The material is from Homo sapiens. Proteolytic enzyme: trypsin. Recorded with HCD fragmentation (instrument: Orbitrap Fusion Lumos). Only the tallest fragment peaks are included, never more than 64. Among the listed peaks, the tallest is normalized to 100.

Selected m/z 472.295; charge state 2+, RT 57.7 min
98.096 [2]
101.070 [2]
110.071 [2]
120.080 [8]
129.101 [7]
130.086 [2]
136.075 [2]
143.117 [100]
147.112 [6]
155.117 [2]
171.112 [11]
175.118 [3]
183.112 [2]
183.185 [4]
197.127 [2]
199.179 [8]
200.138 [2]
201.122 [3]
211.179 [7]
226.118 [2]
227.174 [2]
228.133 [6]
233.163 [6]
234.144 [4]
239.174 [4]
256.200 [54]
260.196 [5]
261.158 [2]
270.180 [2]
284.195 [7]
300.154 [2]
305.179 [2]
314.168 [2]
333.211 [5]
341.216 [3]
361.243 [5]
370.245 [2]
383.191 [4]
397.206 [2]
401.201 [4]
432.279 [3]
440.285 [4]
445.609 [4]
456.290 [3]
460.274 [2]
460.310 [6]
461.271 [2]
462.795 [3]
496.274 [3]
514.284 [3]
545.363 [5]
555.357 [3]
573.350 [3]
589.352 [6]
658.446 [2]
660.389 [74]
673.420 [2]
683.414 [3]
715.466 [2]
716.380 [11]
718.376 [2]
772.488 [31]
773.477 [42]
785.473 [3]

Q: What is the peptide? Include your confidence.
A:
1. [+57.0215]-LLAEVTLK [85%]
2. something unlisted [15%]

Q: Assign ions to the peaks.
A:
y1-H2O: 129.101
y1-NH3: 130.086
a1: 143.117
y1: 147.112
b1: 171.112
int VT-H2O: 183.112
int VT: 201.122
a2: 256.200
y2: 260.196
b2: 284.195
int AEV: 300.154
int LAE: 314.168
y3: 361.243
int AEVT: 401.201
y4: 460.310
y5: 589.352
y6: 660.389
y7: 773.477

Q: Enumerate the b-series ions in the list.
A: b1 and b2.

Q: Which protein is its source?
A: Phenylalanine--tRNA ligase alpha subunit (FARSA, Q9Y285), residues 164 to 171.

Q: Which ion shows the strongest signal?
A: m/z 143.117 corresponds to a1, i.e. the first residue (L), charge 1+, minus CO.

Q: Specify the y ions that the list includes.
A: y1, y2, y3, y4, y5, y6 and y7.